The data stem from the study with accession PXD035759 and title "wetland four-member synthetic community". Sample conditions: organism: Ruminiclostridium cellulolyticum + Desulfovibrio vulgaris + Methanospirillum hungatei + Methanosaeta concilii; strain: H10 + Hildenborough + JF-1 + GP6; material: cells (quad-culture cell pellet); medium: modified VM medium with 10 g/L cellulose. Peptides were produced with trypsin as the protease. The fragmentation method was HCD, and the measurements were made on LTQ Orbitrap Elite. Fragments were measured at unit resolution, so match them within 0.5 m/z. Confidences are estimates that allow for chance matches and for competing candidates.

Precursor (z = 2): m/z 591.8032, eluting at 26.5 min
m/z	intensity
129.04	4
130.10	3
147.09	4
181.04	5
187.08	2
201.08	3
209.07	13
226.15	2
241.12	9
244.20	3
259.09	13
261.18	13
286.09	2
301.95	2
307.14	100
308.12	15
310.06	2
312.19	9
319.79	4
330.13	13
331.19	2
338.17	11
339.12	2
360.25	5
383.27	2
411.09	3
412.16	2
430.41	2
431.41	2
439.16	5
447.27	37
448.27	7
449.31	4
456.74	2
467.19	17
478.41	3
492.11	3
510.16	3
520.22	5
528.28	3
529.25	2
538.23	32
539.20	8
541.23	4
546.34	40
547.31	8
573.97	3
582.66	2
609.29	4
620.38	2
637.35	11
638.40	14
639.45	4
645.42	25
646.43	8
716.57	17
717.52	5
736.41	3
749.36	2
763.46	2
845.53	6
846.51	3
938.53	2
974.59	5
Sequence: (-17.03)-QPEEAVVSVNK
Certainty: near certain, 99%
Elemental formula: C51H83N13O19
Monoisotopic mass: 1181.5928 Da
Explained intensity: 55%
Cleavages seen: 9 of 10
Source protein: Translation initiation factor IF-2 (infB, B8I6E7)
Species: Ruminiclostridium cellulolyticum
Observed mass: 1181.592 Da
Order not shown by the fragments: Q1-P2
Fragment assignments: 546.34 y5, 447.27 y4, 538.23 b5, 645.42 y6, 716.57 y7, 467.19 b4, 261.18 y2, 209.07 b2, 338.17 b3, 637.35 b6, 547.31 y5 isotope, 646.43 y6 isotope, 539.20 b5 isotope, 448.27 y4 isotope, 845.53 y8, 181.04 a2, 439.16 a4, 520.22 b5-H2O, 974.59 y9, 360.25 y3, 717.52 y7 isotope, 147.09 y1, 609.29 a6, 129.04 y1-H2O, 528.28 y5-H2O, 244.20 y2-NH3, 846.51 y8 isotope, 736.41 b7